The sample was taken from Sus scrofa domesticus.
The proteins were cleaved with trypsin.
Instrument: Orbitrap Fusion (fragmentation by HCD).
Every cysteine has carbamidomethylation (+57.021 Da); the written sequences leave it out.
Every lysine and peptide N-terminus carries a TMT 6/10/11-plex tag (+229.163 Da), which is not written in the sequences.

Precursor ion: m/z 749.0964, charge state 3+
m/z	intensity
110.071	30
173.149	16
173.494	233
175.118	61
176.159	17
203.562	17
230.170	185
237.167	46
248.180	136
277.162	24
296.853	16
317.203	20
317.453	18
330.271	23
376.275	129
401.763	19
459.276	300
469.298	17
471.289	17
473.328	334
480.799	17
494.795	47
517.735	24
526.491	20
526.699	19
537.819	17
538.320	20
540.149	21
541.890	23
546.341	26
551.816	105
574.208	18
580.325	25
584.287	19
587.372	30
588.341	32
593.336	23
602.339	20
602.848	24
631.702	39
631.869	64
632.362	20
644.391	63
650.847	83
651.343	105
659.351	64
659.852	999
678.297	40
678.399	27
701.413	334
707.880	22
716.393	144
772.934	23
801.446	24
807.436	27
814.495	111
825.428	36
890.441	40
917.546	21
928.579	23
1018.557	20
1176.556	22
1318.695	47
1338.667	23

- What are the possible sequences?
  KGASDANTDLIGGNPK
Probability: 99%

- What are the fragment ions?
  376.275 y(1)
473.328 y(2)
237.167 y(2)^2
587.372 y(3)
644.391 y(4)
701.413 y(5)
814.495 y(6)
401.763 b(4)^2
917.546 b(5)
459.276 b(5)^2
494.795 b(6)^2
551.816 b(7)^2
602.339 b(8)^2
1318.695 b(9)
659.852 b(9)^2
716.393 b(10)^2
772.934 b(11)^2
801.446 b(12)^2
593.336 b(8)-H2O^2
650.847 b(9)-H2O^2
651.343 b(9)-NH3^2
707.880 b(10)-NH3^2
230.170 whole tag

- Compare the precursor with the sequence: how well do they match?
  The m/z should be 749.0967 in theory, so the error is -0.4 ppm.

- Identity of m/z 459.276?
  The signal at m/z 459.276 is annotated b(5)^2: the first 5 residues (KGASD), charge 2+.